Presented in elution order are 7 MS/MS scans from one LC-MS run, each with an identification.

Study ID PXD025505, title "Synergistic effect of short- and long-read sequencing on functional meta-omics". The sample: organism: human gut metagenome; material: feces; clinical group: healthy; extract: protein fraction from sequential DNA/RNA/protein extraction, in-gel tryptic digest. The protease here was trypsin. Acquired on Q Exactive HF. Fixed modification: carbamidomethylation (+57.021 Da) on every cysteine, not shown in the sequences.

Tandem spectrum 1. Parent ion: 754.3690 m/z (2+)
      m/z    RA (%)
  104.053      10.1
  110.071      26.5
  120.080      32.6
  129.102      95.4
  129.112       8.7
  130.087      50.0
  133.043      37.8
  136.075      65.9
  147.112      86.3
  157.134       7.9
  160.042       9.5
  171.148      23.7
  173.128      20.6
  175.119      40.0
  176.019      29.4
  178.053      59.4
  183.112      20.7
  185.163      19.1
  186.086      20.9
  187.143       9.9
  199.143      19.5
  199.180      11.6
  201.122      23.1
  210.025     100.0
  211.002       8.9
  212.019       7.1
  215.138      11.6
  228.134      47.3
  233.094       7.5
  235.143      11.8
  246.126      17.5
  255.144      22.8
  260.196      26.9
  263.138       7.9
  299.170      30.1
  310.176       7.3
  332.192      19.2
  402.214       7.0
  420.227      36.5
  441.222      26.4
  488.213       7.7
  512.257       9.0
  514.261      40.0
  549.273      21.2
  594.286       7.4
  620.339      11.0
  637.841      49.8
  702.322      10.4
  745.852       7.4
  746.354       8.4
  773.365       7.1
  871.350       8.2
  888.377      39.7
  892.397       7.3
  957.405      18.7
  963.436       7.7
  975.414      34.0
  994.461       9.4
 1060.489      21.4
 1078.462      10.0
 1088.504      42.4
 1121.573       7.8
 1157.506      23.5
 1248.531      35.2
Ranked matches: {"RIEDMGADSICIK": 0.99}
Intensity explained: 41%; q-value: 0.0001; Precursor neutral mass: 1506.723 Da; Residues the ladder does not order: R1-D4, M5-G6
Peak identities: y_1-H2O (129.10), y_1 (147.11), y_1-NH3 (130.09), b_10 (1088.50), b_4 (514.26), b_8 (888.38), imm(C(cam)) (133.04), y_3 (420.23), b_11 (1248.53), b_9 (975.41), y_2 (260.20), b_9-H2O (957.41), y_5 (620.34), b_6 (702.32), imm(M) (104.05), y_9 (994.46), a_1 (129.11), prec-NH3^2+ iso1 (746.35), b_8-NH3 (871.35), b_9^2+ (488.21), prec-NH3^2+ (745.85), b_7 (773.37), y_3-H2O (402.21)

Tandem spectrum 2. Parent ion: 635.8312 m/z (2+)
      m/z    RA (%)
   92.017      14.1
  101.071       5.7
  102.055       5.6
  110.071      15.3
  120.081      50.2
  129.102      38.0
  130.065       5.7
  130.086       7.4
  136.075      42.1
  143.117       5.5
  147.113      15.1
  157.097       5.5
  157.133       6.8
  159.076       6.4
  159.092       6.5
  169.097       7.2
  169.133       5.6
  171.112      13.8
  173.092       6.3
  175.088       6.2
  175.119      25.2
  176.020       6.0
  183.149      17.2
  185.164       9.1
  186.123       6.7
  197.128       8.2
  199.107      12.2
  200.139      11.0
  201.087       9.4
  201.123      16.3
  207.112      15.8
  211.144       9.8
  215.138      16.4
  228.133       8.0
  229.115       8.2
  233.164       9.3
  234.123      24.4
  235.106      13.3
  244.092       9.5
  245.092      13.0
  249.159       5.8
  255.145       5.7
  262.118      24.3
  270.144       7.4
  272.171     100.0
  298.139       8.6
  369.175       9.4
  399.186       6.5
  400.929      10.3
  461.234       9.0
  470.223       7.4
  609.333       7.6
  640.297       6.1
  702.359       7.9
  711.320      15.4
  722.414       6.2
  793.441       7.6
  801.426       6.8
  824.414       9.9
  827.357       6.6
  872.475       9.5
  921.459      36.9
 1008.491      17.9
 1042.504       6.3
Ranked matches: {"TPAEAVAMIDPR": 0.90}
Intensity explained: 25%; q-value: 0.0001; Precursor neutral mass: 1269.648 Da; Residues the ladder does not order: T1-P2, A7-D10
Peak identities: y_2 (272.17), y_1 (175.12), a_2 (171.11), b_2 (199.11), internal PAEA (369.18), internal PAE (298.14), y_6 (702.36), b_3 (270.14), b_5 (470.22), y_7 (801.43), b_4 (399.19), y_2-NH3 (255.15), imm(E) (102.06)

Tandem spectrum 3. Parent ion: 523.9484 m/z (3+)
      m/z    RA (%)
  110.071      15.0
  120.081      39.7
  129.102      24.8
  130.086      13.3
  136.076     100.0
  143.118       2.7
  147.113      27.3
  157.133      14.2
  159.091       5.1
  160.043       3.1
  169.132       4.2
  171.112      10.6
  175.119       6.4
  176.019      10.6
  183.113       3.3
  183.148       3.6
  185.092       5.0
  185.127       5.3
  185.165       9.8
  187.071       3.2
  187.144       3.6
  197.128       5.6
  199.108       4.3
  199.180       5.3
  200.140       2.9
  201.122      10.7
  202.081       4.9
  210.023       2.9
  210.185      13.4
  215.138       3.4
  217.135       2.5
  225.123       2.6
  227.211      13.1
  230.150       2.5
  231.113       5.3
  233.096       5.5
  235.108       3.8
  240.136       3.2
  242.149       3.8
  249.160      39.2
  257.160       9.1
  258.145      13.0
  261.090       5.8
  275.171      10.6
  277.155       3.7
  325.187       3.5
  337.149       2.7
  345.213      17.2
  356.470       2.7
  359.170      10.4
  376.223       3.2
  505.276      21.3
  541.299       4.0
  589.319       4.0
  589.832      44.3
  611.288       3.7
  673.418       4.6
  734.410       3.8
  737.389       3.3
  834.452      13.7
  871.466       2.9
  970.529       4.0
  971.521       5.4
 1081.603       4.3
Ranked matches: {"YLDPPLHEFLPTK": 0.99}
Intensity explained: 55%; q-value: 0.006; Precursor neutral mass: 1568.823 Da; Residues the ladder does not order: Y1-L2, P5-L6, E8-L10, P11-T12
Peak identities: imm(Y) (136.08), y_10^2+ (589.83), imm(F) (120.08), a_2 (249.16), y_1 (147.11), y_1-H2O (129.10), y_3 (345.21), imm(H) (110.07), y_1-NH3 (130.09), internal PT-CO (171.11), internal PT (199.11), y_9 (1081.60), y_6 (734.41), b_2 (277.16), y_7 (871.47), y_2-H2O (230.15)

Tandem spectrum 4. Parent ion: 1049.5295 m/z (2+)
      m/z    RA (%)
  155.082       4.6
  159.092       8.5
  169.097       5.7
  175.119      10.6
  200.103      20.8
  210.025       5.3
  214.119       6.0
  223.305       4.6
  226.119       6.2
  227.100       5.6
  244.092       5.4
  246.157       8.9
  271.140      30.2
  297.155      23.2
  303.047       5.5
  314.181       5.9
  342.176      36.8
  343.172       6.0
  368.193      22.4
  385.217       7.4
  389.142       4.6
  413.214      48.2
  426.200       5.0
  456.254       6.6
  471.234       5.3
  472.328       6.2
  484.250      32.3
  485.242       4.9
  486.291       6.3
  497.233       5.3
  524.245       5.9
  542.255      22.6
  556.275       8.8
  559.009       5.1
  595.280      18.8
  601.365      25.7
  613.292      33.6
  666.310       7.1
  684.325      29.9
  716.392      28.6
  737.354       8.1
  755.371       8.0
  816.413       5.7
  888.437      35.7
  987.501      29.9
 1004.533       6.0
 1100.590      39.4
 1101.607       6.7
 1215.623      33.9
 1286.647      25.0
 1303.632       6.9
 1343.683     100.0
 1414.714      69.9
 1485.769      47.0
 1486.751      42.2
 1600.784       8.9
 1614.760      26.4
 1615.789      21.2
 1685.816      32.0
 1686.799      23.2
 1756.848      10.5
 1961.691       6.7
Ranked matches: {"GAAAAAAEAAGADIVGDDELIAR": 0.99}
Intensity explained: 71%; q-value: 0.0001; Precursor neutral mass: 2097.044 Da; Residues the ladder does not order: G1-A3, G16-D17
Peak identities: y_13 (1343.68), y_14 (1414.71), b_6 (413.21), y_15 (1485.77), y_10 (1100.59), b_5 (342.18), y_8 (888.44), y_11 (1215.62), b_8 (613.29), b_7 (484.25), y_17 (1685.82), b_4 (271.14), y_9 (987.50), b_9 (684.33), y_6 (716.39), y_5 (601.37), y_12 (1286.65), b_3 (200.10), b_8-H2O (595.28), y_1 (175.12), y_18 (1756.85), y_2 (246.16), b_10-H2O (737.35), b_10 (755.37), a_6 (385.22), b_9-H2O (666.31), a_7 (456.25), y_4 (472.33), internal AAA (214.12), a_5 (314.18), internal GAD (244.09)

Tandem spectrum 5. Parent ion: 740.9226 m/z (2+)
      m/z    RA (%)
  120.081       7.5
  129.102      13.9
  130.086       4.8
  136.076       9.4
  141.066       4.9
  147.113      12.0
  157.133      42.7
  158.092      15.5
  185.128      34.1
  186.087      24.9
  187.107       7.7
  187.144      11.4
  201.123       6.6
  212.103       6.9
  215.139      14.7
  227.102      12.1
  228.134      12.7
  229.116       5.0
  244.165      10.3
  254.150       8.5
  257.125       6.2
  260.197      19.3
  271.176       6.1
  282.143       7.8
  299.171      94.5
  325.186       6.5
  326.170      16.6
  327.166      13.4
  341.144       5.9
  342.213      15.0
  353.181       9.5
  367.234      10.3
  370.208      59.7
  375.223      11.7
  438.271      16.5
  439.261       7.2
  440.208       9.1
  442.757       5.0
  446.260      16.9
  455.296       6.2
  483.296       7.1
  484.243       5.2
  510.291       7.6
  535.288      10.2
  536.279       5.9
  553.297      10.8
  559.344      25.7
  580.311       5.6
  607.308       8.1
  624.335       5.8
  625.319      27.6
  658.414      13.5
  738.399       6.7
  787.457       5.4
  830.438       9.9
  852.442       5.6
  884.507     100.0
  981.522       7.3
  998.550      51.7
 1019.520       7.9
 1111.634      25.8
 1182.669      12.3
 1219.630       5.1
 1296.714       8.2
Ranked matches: {"ALNALNPEVLADLK": 0.99}
Intensity explained: 78%; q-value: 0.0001; Precursor neutral mass: 1479.831 Da; Residues the ladder does not order: A1-L2
Peak identities: y_8 (884.51), b_3 (299.17), b_4 (370.21), y_9 (998.55), a_2 (157.13), b_2 (185.13), internal PEVLAD (625.32), y_10 (1111.63), y_5 (559.34), internal NA (186.09), y_2 (260.20), y_4 (446.26), internal PEV (326.17), internal NA-CO (158.09), a_4 (342.21), y_1-H2O (129.10), y_6 (658.41), internal LN (228.13), y_11 (1182.67), internal PE (227.10), y_1 (147.11), y_3 (375.22), b_4-NH3 (353.18), y_12 (1296.71), b_3-NH3 (282.14), internal PEVLA (510.29), y_9-NH3 (981.52), b_5 (483.30), internal NP (212.10), internal EV-CO (201.12), internal LNP (325.19), a_5 (455.30), a_3 (271.18), internal NPE (341.14), b_6-NH3 (580.31), y_7 (787.46), y_8^2+ (442.76), internal EV (229.12), y_1-NH3 (130.09)

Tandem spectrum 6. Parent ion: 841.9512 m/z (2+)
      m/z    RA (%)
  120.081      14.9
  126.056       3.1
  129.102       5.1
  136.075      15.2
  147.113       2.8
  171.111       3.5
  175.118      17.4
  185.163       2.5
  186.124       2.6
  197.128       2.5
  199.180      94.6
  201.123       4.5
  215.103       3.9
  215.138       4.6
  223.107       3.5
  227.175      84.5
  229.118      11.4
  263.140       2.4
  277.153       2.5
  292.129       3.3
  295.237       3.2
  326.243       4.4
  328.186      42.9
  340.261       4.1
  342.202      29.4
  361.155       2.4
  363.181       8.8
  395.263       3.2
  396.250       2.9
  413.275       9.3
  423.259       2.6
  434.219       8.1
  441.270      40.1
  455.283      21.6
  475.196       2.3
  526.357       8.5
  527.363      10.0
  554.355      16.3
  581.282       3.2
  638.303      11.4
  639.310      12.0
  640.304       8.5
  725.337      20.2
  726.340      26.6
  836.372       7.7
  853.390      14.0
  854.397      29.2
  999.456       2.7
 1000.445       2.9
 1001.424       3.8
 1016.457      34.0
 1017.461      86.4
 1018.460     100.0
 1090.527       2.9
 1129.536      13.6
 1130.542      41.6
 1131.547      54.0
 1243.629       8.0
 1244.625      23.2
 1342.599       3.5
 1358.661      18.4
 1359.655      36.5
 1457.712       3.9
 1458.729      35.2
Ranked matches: {"LIVDLIYQSGFAGMR": 0.99}
Intensity explained: 46%; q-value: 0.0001; Precursor neutral mass: 1681.888 Da; Residues the ladder does not order: G13-M14
Peak identities: a_2 (199.18), b_2 (227.18), internal IVD (328.19), b_4 (441.27), y_9 (1016.46), internal DLI (342.20), y_7 (725.34), y_1 (175.12), b_5 (554.36), imm(Y) (136.08), imm(F) (120.08), y_8 (853.39), y_10 (1129.54), y_6 (638.30), a_4 (413.28), y_3 (363.18), a_5 (526.36), y_4 (434.22), y_8-NH3 (836.37), b_3 (326.24), internal SGF (292.13), y_5 (581.28), b_4-H2O (423.26)

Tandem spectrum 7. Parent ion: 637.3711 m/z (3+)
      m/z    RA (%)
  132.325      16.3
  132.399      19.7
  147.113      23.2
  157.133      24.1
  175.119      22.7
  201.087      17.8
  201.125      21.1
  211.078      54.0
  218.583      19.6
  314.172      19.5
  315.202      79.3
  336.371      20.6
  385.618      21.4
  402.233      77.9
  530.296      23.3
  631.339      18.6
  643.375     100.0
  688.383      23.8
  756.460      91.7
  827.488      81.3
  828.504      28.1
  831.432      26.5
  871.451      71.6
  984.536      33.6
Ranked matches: {"SKNEVIADIIALLQSPAK": 0.90}
Intensity explained: 53%; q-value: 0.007; Precursor neutral mass: 1909.091 Da; Residues the ladder does not order: S1-I10, P16-A17
Peak identities: y_6 (643.38), y_7 (756.46), y_8 (827.49), y_3 (315.20), y_4 (402.23), y_5 (530.30), y_1 (147.11), y_2-NH3 (201.13)